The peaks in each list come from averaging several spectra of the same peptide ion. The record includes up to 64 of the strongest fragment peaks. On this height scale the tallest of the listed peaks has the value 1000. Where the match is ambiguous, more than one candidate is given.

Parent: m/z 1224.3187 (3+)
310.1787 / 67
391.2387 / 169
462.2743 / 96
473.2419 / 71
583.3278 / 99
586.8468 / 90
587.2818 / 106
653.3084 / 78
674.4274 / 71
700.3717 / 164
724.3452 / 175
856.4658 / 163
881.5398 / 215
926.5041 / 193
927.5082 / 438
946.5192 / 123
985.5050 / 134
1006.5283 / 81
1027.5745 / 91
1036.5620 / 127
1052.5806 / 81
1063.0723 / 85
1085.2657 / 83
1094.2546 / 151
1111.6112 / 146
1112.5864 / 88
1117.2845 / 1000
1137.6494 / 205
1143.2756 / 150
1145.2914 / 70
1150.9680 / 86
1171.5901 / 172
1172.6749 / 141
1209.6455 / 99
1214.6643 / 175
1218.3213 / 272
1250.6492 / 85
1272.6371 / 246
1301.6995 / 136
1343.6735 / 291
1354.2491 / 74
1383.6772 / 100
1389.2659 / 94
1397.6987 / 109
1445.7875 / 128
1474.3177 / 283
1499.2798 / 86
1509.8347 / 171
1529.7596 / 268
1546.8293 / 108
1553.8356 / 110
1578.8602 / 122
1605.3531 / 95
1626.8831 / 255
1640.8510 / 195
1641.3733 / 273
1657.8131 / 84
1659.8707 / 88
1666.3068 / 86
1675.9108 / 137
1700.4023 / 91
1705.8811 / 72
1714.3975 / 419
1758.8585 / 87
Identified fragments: 391.2387 (y3); 462.2743 (y4); 674.4274 (y6); 1172.6749 (y10); 586.8468 (y10^2); 1445.7875 (y13); 1546.8293 (y14); 1137.6494 (y20^2); 1389.2659 (y25^2); 1474.3177 (y27^2); 1509.8347 (y28^2); 1626.8831 (y30^2); 1117.2845 (y31^3); 1150.9680 (y32^3); 653.3084 (b6); 724.3452 (b7); 1397.6987 (b14); 1006.5283 (b19^2); 1063.0723 (b20^2); 1499.2798 (b28^2); 1605.3531 (b30^2); 1640.8510 (b31^2); 1714.3975 (b32^2); 1705.8811 (b32-17^2); 1218.3213 (precursor-18^3); 1641.3733 (b31^2 13C)
Proposed sequence: YGTPPHAGLAFGLDRLTMLLTGTDNIRDVIAFPK (prob. 0.90)
Mods: none; Formula: C167H264N44O47S; Bond coverage: 15 of 33; From protein: Aspartate--tRNA ligase (aspS, P21889); Position in protein: 523-556; Organism: Escherichia coli; Residues the ladder does not order: Y1-G2, P5-H6, G8-L9, A10-D14, R15-L19, G22-D24, N25-D28, V29-I30, P33-K34

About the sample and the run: Sample from Escherichia coli. Dissociation method: HCD.